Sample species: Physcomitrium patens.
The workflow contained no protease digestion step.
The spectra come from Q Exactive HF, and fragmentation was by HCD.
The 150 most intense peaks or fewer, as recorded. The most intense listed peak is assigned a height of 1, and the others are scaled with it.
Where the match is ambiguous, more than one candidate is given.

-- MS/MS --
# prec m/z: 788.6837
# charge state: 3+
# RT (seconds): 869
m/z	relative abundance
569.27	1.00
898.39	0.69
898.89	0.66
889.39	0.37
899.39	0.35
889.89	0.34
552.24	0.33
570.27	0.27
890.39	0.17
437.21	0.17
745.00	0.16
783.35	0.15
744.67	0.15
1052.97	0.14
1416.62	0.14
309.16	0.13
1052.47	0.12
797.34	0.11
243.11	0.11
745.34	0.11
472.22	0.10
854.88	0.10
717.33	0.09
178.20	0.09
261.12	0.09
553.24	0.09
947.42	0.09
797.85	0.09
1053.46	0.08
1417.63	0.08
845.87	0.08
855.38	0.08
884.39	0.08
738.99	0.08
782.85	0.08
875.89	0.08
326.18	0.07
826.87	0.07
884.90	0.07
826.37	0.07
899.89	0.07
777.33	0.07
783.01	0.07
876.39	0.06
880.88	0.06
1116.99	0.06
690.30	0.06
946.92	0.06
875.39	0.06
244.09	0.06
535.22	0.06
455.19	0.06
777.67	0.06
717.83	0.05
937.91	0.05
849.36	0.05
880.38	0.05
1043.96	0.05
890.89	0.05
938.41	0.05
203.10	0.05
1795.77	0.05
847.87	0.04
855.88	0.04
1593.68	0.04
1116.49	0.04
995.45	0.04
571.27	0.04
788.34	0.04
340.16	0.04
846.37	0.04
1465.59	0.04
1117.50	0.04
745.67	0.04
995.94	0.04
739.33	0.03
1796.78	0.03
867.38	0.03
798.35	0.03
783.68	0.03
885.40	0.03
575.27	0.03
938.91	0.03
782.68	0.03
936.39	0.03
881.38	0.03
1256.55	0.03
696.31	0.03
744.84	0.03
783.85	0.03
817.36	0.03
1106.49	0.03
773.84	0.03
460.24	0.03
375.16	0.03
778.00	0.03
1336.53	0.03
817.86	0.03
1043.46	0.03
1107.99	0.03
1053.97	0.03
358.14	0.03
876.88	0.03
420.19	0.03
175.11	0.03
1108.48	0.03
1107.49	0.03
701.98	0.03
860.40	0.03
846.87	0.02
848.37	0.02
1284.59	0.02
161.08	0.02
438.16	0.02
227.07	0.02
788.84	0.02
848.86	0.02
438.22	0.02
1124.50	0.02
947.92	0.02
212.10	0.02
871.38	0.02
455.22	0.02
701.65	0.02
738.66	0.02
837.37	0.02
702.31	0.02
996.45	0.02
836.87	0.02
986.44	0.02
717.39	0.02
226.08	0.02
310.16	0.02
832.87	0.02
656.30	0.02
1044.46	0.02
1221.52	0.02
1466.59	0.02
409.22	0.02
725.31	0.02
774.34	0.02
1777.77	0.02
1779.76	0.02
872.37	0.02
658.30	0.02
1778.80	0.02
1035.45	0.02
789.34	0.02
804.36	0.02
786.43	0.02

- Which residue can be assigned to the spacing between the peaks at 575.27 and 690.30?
  Here the gap is 115.03, a match for aspartate (D) with its residue mass of 115.03.

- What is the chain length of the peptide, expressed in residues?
  Its length is 23 residues.

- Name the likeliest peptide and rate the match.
  TTKEDDAVSRGSGEMSGSPPNQN
Match probability: 0.99

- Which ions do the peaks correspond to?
  261.12 y2 | 375.16 y3 | 472.22 y4 | 569.27 y5 | 656.30 y6 | 203.10 b2 | 460.24 b4 | 575.27 b5 | 690.30 b6 | 860.40 b8 | 717.33 b14++ | 782.85 b15++ | 826.37 b16++ | 854.88 b17++ | 1795.77 b18 | 898.39 b18++ | 946.92 b19++ | 995.45 b20++ | 1052.47 b21++ | 1116.49 b22++ | 243.11 y2-H2O | 244.09 y2-NH3 | 358.14 y3-NH3 | 455.19 y4-NH3 | 552.24 y5-NH3 | 1416.62 b14-NH3 | 773.84 b15-H2O++ | 817.36 b16-H2O++ | 845.87 b17-H2O++ | 1777.77 b18-H2O | 889.39 b18-H2O++ | 937.91 b19-H2O++ | 986.44 b20-H2O++ | 1043.46 b21-H2O++ | 1043.96 b21-NH3++ | 175.11 a2 | 782.68 p-H2O+++ | 783.01 p-NH3+++ | 212.10 int. PN | 309.16 int. PPN | 340.16 int. PNQ | 437.21 int. PPNQ | 310.16 int. PPN iso1 | 438.22 int. PPNQ iso1 | 553.24 y5-NH3 iso1 | 570.27 y5 iso1 | 571.27 y5 iso2 | 717.83 b14++ iso1 | 774.34 b15-H2O++ iso1 | 783.35 p-NH3+++ iso1 | 783.68 p-NH3+++ iso2 | 817.86 b16-H2O++ iso1 | 826.87 b16++ iso1 | 846.37 b17-H2O++ iso1 | 846.87 b17-H2O++ iso2 | 855.38 b17++ iso1 | 855.88 b17++ iso2 | 889.89 b18-H2O++ iso1 | 890.39 b18-H2O++ iso2 | 890.89 b18-H2O++ iso3 | 898.89 b18++ iso1 | 899.39 b18++ iso2 | 899.89 b18++ iso3 | 938.41 b19-H2O++ iso1 | 938.91 b19-H2O++ iso2 | 947.42 b19++ iso1 | 947.92 b19++ iso2 | 995.94 b20++ iso1 | 996.45 b20++ iso2 | 1044.46 b21-NH3++ iso1 | 1052.97 b21++ iso1 | 1053.46 b21++ iso2 | 1053.97 b21++ iso3 | 1116.99 b22++ iso1 | 1117.50 b22++ iso2 | 1417.63 b14-NH3 iso1 | 1796.78 b18 iso1

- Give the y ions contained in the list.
  y2, y3, y4, y5 and y6.